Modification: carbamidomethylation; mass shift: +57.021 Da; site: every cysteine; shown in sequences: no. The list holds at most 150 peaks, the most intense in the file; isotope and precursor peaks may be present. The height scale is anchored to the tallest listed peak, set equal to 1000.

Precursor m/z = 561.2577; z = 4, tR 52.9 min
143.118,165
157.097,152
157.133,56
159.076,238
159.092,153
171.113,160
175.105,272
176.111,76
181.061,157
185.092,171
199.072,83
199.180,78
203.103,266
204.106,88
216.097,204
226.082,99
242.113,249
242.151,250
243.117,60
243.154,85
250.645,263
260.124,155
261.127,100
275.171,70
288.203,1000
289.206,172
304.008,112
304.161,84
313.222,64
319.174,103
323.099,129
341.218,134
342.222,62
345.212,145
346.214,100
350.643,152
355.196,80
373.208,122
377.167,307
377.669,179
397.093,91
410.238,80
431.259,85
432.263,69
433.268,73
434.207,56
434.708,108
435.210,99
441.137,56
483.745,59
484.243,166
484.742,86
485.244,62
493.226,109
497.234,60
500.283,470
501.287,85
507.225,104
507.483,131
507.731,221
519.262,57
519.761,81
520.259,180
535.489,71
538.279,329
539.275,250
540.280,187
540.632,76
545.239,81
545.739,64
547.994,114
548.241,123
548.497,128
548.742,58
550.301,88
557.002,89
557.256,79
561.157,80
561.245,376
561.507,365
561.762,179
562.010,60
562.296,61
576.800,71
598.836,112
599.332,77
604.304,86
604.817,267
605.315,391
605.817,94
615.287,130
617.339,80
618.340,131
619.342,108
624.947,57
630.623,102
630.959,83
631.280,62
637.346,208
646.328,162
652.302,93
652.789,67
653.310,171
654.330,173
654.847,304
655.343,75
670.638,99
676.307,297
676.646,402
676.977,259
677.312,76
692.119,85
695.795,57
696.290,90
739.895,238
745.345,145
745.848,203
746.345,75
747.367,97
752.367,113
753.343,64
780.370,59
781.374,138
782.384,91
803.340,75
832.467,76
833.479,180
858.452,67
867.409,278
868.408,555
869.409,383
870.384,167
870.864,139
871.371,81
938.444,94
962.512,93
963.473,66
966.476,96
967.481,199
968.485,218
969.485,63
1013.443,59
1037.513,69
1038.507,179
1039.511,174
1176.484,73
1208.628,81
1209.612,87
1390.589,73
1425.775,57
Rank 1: SQHERDPYYQWDHPDLR [confident]
Chemical formula: C99H136N30O31
Monoisotopic mass: 2240.9988 Da
Cleavages seen: 9 of 16
Taxon: Danio rerio
Observed mass: 2241.002 Da
Explained peaks: [(288.203, "y2 +LR"), (500.283, "y4 +PD"), (250.645, "y4^2+"), (637.346, "y5 +H"), (319.174, "y5^2+"), (752.367, "y6 +D"), (938.444, "y7 +W"), (615.287, "y9^2+ +YQ"), (745.345, "y11^2+ +PY"), (497.234, "y11^3+"), (630.623, "y14^3+ +ERD"), (676.307, "y15^3+ +H"), (507.483, "y15^4+"), (216.097, "b2 +SQ"), (377.167, "b6^2+"), (1013.443, "b8 +PY"), (507.225, "b8^2+"), (652.789, "b10^2+ +YQ"), (803.340, "b12^2+ +WD"), (199.072, "b2-NH3"), (557.002, "precursor-NH3^4+"), (159.092, "Imm-W"), (289.206, "y2 isotope"), (377.669, "b6^2+ isotope"), (501.287, "y4 isotope"), (507.731, "y15^4+ isotope"), (557.256, "precursor-NH3^4+ isotope"), (630.959, "y14^3+ isotope"), (676.646, "y15^3+ isotope"), (676.977, "y15^3+ 2nd isotope"), (677.312, "y15^3+ 3rd isotope"), (745.848, "y11^2+ isotope"), (746.345, "y11^2+ 2nd isotope")]
Apparently also in the isolation window: TTGLVGLAVSQNPHER (3+), giving b2 203.103, b3 260.124, y2 304.161, b4 373.208, y6 780.370, y7 867.409, y8 966.476, y9 1037.513

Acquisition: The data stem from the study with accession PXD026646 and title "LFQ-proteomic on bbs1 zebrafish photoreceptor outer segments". Sample: Danio rerio. Sample details: material: photoreceptor outer segments (retina); genotype: bbs1 knockout; time: adult, 5 months; extract: sucrose gradient enriched outer segments. Proteins were cut into peptides with trypsin. The spectra come from Q Exactive HF, and fragmentation was by HCD.